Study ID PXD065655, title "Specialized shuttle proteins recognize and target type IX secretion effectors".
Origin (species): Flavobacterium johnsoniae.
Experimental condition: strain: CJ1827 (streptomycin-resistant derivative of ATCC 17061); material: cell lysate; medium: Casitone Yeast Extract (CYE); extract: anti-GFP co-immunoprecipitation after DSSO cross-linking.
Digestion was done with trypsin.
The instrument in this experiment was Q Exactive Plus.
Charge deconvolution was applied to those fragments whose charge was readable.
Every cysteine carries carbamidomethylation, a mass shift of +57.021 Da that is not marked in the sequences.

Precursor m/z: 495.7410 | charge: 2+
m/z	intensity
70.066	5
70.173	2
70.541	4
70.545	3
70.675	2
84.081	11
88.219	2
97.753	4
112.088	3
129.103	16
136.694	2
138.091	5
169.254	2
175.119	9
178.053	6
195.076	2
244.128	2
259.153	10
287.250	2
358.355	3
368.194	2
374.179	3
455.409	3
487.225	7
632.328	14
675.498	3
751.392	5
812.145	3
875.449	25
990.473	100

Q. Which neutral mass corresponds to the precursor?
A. Evaluating 2 × (m/z − 1.00728) gives 989.467 Da.

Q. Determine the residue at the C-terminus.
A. Arginine, R.

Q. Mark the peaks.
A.
- 175.119: y1
- 632.328: y4
- 374.179: y5^2
- 875.449: y6
- 244.128: b2
- 487.225: prec-NH3^2
- 990.473: prec
- 84.081: imm. K-NH3
- 112.088: imm. R-NH3

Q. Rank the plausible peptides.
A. DKDDWRR (confidence 0.98)

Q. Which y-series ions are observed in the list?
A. y1, y4, y5 and y6.

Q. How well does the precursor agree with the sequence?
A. m/z (calc) = 495.7412; error = -0.4 ppm.

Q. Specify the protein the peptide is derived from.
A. Uncharacterized lipoprotein YddW, UPF0748 family (SAMN05444388_102369, A0A1M5J3A6), residues 218 to 224; number of other genes with the same peptide: 1.